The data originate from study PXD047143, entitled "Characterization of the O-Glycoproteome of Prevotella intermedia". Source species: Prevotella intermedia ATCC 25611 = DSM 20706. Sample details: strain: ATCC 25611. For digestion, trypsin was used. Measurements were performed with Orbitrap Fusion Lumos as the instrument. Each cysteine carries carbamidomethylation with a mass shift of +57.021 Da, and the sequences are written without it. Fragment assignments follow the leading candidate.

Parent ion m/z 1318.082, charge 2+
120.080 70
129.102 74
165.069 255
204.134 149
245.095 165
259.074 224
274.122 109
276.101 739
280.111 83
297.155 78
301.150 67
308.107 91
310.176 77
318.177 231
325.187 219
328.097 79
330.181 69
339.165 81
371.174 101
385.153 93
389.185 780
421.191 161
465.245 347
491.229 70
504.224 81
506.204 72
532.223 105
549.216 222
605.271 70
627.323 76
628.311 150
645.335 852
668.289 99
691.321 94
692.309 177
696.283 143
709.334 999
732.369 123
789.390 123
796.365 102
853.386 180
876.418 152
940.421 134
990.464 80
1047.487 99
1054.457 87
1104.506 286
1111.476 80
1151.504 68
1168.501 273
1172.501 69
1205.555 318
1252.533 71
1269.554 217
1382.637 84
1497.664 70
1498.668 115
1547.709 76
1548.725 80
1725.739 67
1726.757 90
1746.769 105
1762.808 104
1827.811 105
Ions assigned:
709.334	y6
645.335	y6-CH4SO
389.185	b3
276.101	b2
465.245	y4
1205.555	y13-CH4SO
1104.506	y12-CH4SO
1168.501	y12
318.177	y3
259.074	b2-NH3
549.216	b4
325.187	b3-CH4SO
1269.554	y13
853.386	y8
692.309	y6-NH3
245.095	internal PM(+15.99)
421.191	internal LCF
876.418	y9-CH4SO
204.134	y2
696.283	b5
940.421	y9
732.369	y7-CH4SO
789.390	y8-CH4SO
1498.668	y15 iso1
274.122	internal LC
1762.808	y18-CH4SO
796.365	y7
371.174	b3-H2O
1047.487	y11-CH4SO
668.289	a5
308.107	internal CF
1054.457	y10
1382.637	y14
280.111	internal CF-CO
990.464	y10-CH4SO
1111.476	y11
1548.725	y16-CH4SO iso1
1547.709	y16-CH4SO
129.102	y1-H2O
506.204	internal PM(+15.99)FN
1252.533	y13-NH3
1497.664	y15
120.080	Imm-F
1725.739	y17
301.150	y3-NH3
Matches:
1. M(+15.99)QLCFLTNNDITGGNSGSPM(+15.99)FNGK (0.99)
Formula: C109H171N31O39S3; Calculated monoisotopic mass: 2634.1513 Da; Intensity explained: 83%; Bond coverage: 18 of 23; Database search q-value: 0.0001; Observed mass: 2634.149 Da; Residues the ladder does not order: M1-Q2, L6-T7, P19-M20, G23-K24